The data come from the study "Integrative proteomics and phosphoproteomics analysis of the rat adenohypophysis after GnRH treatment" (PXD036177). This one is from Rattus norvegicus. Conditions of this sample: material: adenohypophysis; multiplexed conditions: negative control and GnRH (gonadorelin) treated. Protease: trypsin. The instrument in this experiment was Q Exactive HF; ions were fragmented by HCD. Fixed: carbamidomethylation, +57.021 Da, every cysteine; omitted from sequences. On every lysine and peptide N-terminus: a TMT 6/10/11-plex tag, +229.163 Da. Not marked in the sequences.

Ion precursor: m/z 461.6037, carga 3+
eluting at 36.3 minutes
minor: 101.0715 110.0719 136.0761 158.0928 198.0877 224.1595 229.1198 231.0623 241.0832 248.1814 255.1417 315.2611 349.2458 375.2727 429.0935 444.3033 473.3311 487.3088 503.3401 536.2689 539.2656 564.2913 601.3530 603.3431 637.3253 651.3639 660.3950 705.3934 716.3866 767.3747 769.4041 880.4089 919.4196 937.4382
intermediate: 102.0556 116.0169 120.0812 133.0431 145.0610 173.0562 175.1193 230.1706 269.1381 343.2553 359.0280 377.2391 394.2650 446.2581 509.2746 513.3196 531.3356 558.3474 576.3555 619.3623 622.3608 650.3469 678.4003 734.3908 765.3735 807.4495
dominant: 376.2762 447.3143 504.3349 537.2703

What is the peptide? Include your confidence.
ITSFEEAK
Match confidence: 99%

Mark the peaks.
[(102.0556, "imm(E)"), (120.0812, "imm(F)"), (224.1595, "y2^2"), (230.1706, "tag ion"), (315.2611, "a1"), (343.2553, "b1"), (376.2762, "y1"), (444.3033, "b2"), (447.3143, "y2"), (503.3401, "a3"), (513.3196, "b3-18"), (531.3356, "b3"), (558.3474, "y3-18"), (576.3555, "y3"), (660.3950, "b4-18"), (678.4003, "b4"), (705.3934, "y4"), (807.4495, "b5")]

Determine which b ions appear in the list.
b1, b2, b3, b4 and b5.

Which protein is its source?
Protein phosphatase 3 catalytic subunit alpha (Ppp3ca, P63329), residues 467 to 474.

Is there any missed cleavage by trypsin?
Missed cleavages: none.

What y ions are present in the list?
y1, y2, y3 and y4.